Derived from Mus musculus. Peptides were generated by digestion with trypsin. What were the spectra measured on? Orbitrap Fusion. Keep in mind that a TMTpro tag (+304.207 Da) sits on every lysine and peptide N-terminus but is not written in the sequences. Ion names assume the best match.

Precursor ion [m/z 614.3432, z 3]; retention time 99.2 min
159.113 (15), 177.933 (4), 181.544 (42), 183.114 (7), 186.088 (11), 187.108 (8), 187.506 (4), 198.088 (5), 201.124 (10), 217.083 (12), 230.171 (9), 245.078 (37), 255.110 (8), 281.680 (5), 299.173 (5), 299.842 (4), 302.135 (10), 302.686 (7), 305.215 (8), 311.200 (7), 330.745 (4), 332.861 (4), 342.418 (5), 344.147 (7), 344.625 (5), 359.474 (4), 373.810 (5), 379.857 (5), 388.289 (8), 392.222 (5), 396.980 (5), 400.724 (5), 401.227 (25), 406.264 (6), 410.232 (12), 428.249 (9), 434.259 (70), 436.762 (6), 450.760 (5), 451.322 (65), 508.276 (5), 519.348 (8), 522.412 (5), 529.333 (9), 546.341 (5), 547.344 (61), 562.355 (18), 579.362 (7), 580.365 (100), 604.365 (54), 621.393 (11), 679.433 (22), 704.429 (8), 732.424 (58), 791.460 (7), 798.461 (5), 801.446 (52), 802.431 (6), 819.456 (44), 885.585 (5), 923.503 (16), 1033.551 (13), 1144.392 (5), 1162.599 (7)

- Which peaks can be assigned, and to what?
  - 451.322: y1 +K
- 580.365: y2 +E
- 679.433: y3 +V
- 923.503: y5 +DE
- 434.259: b1 +E
- 547.344: b2 +I
- 604.365: b3 +G
- 732.424: b4 +Q
- 819.456: b5 +S
- 1033.551: b7 +VD
- 1162.599: b8 +E
- 562.355: y2-18
- 281.680: y2-18^2
- 529.333: b2-18
- 801.446: b5-18
- 802.431: b5-17
- 406.264: a1
- 519.348: a2
- 704.429: a4
- 791.460: a5
- 159.113: internal-SV-28
- 186.088: internal-GQ
- 187.108: internal-SV
- 217.083: internal-DE-28
- 245.078: internal-DE
- 299.173: internal-IGQ
- 302.135: internal-SVD
- 344.147: internal-VDE
- 305.215: tag ion

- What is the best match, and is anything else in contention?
  EIGQSVDEVEK [high, 99%]

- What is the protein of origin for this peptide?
  Spectrin beta chain, non-erythrocytic 1 (Sptbn1, Q62261), residues 2044 to 2054.

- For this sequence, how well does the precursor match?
  The expected m/z is 614.3431, making the error +0.1 ppm.